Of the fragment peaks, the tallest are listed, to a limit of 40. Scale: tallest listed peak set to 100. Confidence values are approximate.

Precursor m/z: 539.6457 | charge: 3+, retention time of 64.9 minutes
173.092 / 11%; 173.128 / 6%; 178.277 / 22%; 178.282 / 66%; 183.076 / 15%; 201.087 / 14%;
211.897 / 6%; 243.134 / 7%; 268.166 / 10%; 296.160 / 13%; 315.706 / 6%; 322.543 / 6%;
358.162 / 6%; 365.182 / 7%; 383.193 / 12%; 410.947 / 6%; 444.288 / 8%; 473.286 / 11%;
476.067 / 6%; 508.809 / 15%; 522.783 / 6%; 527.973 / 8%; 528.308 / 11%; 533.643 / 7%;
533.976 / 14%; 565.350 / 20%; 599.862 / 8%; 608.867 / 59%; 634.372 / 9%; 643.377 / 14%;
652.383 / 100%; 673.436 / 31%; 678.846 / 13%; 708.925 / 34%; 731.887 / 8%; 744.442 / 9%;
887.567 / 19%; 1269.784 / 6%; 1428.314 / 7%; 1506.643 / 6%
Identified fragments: a2 (173.092), b2-H2O (183.076), b2 (201.087), LE internal (243.134), b3-H2O (296.160), b4-H2O (383.193), y8^2+ (444.288), y9^2+ (508.809), prec-H2O^3+ (533.643), prec-H2O^3+ iso1 (533.976), y10^2+ (565.350), y11-H2O^2+ (599.862), y11^2+ (608.867), y12-H2O^2+ (643.377), y12^2+ (652.383), y6 (673.436), y13^2+ (708.925), y14^2+ (744.442), y8 (887.567)
Proposed peptide: EALSSLETLGVITRK
Assignment confidence: confident, 99%
Mods: none
Calculated mass: 1615.9145 Da
Matched intensity: 64%
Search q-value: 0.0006

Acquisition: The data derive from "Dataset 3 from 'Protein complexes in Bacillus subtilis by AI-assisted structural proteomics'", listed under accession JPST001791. Organism(s): Bacillus subtilis subsp. subtilis str. 168. Conditions of this sample: strain: 168; material: cells, soluble proteome; treatment: in-cell crosslinking with DSSO; extract: crosslinked peptides enriched by cation exchange and size exclusion chromatography. Proteolysis: trypsin. What were the spectra measured on? Orbitrap Fusion Lumos.